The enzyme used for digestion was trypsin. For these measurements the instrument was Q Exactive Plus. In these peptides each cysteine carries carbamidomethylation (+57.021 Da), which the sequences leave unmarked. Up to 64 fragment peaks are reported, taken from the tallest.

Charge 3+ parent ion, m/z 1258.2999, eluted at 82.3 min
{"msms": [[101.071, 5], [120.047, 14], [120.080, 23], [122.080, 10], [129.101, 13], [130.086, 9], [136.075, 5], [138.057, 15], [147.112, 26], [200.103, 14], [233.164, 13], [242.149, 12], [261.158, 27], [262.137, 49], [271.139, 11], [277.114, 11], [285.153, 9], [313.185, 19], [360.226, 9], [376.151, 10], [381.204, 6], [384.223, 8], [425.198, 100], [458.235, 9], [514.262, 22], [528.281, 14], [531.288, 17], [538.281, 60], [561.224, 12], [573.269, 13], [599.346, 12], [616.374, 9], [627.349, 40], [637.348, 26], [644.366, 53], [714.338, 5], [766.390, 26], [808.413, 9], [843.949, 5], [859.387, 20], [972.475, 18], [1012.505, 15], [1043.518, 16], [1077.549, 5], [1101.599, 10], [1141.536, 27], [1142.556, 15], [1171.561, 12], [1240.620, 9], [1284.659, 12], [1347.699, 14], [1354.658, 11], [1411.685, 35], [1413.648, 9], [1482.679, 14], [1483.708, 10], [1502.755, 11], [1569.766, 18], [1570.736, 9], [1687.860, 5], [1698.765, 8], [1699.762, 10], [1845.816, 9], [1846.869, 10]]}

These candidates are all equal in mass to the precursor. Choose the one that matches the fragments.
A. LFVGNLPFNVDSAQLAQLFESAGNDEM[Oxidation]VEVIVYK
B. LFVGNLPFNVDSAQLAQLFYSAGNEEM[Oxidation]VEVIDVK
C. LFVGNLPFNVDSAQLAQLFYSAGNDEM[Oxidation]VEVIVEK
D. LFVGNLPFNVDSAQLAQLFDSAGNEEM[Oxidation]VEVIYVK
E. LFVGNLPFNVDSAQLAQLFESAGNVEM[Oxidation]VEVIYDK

It's E: LFVGNLPFNVDSAQLAQLFESAGNVEM[Oxidation]VEVIYDK. Counting the matched b and y ions gives 12 for A, 9 for B, 8 for C, 8 for D and 19 for E.

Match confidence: high
Fragment ions:
147.112: y1
262.137: y2
425.198: y3
538.281: y4
637.348: y5
766.390: y6
1012.505: y8
1141.536: y9
1240.620: y10
1354.658: y11
1411.685: y12
1482.679: y13
1569.766: y14
1698.765: y15
1845.816: y16
261.158: b2
360.226: b3
531.288: b5
644.366: b6
1101.599: b10
1502.755: b14
129.101: y1-18
130.086: y1-17
514.262: b5-17
627.349: b6-17
233.164: a2
616.374: a6
200.103: AQ internal
242.149: QL internal
271.139: VGN internal
277.114: FE internal
285.153: GNL internal
313.185: AQL internal
376.151: VEM[Oxidation] internal
384.223: VGNL internal
458.235: PFNV internal
101.071: imm(Q)
120.080: imm(F)
136.075: imm(Y)
1699.762: y15 M+1